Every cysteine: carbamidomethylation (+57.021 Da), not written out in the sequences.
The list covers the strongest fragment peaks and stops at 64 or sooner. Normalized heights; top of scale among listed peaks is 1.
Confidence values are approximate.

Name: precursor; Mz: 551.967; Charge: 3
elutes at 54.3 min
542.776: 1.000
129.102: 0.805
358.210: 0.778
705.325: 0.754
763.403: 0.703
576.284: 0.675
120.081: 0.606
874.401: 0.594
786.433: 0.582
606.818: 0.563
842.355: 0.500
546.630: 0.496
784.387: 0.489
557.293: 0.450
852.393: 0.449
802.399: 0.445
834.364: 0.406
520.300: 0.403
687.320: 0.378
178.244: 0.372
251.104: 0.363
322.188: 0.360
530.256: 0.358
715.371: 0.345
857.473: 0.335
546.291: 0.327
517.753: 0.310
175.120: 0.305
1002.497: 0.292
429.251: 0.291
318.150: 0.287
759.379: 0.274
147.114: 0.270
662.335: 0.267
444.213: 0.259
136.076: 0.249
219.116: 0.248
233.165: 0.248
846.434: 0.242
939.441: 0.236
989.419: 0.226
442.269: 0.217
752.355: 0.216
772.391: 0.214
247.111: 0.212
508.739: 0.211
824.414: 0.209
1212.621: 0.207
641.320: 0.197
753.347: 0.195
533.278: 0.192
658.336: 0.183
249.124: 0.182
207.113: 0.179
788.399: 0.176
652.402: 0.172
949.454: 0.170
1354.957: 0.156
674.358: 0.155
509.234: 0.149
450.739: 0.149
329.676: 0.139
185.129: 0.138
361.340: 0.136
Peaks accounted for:
  147.114 y1 +K
  530.256 y4 +YGY
  759.379 y6 +TQ
  874.401 y7 +D
  1002.497 y8 +K
  1212.621 y10 +PL
  606.818 y10++
  763.403 y13++ +ALE
  442.269 b4
  652.402 b6 +PL
  129.102 y1-H2O
  662.335 y11-H2O++
  546.291 p-NH3+++
  136.076 imm Y
  546.630 p-NH3+++ M+1
Best hit: KALEPLKDTQYGYK [confident, 99%]
Chemical formula: C76H120N18O23; Share of listed intensity explained: 27%; Protein: Delta(12) fatty acid desaturase fat-2 (fat-2, G5EGA5); Protein positions: 319-332; Taxon: Caenorhabditis elegans; Residues whose order the peaks leave open: A2-E4, P5-L6, T9-Q10, Y11-Y13
Another precursor seems to contribute: KGEEITGSFEM[Oxidation]APNK [z=3] - y3 358.210, y4 429.251, b4 444.213, b5 557.293, y5 576.284, y6 705.325, b7 715.371, b8 802.399, y7 852.393

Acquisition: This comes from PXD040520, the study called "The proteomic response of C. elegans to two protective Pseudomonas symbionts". The sample was obtained from Caenorhabditis elegans. Experimental condition: material: whole body; genotype: wild type; treatment: Escherichia coli OP50 (control); time: 12 h post L4 (young adult); medium: peptone-free medium plates. The proteins had been digested by trypsin. Peptides were fragmented with HCD and the spectra were recorded on Orbitrap Fusion Lumos.